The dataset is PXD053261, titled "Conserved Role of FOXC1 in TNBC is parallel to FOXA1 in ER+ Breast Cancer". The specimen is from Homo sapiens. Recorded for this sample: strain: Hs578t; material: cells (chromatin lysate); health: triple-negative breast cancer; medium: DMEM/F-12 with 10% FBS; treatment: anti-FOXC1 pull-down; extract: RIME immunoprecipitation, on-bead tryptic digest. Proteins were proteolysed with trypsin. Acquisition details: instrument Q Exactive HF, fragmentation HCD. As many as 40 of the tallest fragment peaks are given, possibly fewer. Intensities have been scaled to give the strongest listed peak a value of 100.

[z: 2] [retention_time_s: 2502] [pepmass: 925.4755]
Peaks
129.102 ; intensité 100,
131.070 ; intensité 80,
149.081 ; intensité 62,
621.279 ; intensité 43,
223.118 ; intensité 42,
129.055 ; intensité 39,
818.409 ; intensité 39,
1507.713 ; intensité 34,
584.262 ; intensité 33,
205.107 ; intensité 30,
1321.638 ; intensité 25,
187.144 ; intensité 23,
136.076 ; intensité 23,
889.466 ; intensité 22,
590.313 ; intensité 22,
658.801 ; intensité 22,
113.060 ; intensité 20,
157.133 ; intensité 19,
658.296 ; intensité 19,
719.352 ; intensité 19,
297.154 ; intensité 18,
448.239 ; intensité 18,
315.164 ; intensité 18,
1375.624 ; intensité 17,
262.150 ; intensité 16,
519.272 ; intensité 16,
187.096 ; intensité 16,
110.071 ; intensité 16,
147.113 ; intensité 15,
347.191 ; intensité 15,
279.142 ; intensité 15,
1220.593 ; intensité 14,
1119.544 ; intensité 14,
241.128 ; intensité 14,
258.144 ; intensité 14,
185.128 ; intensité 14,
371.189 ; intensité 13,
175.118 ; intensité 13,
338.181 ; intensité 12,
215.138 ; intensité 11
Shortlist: no reliable match
Observed mass: 1848.936 Da